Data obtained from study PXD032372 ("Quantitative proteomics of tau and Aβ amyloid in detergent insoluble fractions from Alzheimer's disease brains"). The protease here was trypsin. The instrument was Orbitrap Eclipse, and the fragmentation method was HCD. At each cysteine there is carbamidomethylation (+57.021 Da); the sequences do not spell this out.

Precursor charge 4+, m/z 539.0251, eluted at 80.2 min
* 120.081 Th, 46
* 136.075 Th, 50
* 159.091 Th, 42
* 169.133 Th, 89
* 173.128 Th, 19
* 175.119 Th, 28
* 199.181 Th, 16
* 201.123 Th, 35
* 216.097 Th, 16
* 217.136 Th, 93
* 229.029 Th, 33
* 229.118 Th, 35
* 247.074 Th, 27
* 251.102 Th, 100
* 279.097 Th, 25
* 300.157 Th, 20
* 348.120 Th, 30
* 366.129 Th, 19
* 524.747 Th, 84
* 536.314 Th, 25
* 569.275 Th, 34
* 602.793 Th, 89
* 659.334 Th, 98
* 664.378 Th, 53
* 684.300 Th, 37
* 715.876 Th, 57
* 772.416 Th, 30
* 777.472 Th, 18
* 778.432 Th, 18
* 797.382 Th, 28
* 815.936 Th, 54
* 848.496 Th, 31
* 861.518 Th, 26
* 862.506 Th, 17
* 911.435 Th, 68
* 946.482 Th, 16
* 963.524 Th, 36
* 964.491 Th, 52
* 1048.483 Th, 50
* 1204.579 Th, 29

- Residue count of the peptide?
  Length: 18 residues.

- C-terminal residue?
  Residue: arginine (R).

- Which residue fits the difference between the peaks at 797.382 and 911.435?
  The match is asparagine (N): gap 114.053, residue mass 114.043.

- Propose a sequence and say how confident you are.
  IMDYSLLLGVHNIDQHER
Estimated probability: 0.98

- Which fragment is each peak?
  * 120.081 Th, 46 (?)
* 136.075 Th, 50 (Y immonium)
* 159.091 Th, 42 (?)
* 169.133 Th, 89 (?)
* 173.128 Th, 19 (int(SL-CO))
* 175.119 Th, 28 (y1)
* 199.181 Th, 16 (?)
* 201.123 Th, 35 (int(SL))
* 216.097 Th, 16 (?)
* 217.136 Th, 93 (a2)
* 229.029 Th, 33 (?)
* 229.118 Th, 35 (?)
* 247.074 Th, 27 (int(MD))
* 251.102 Th, 100 (int(YS))
* 279.097 Th, 25 (int(DY))
* 300.157 Th, 20 (?)
* 348.120 Th, 30 (int(DYS-H2O))
* 366.129 Th, 19 (int(DYS))
* 524.747 Th, 84 (y8++)
* 536.314 Th, 25 (?)
* 569.275 Th, 34 (y4)
* 602.793 Th, 89 (y10++)
* 659.334 Th, 98 (y11++)
* 664.378 Th, 53 (?)
* 684.300 Th, 37 (y5)
* 715.876 Th, 57 (y12++)
* 772.416 Th, 30 (y13++)
* 777.472 Th, 18 (?)
* 778.432 Th, 18 (?)
* 797.382 Th, 28 (y6)
* 815.936 Th, 54 (y14++)
* 848.496 Th, 31 (?)
* 861.518 Th, 26 (?)
* 862.506 Th, 17 (?)
* 911.435 Th, 68 (y7)
* 946.482 Th, 16 (y16-NH3++)
* 963.524 Th, 36 (?)
* 964.491 Th, 52 (?)
* 1048.483 Th, 50 (y8)
* 1204.579 Th, 29 (y10)
Likely co-fragmented peptide: LDALQTFIR [z=2] - b2 229.118, b3 300.157, y4 536.314, y5 664.378, y7 848.496, y8 963.524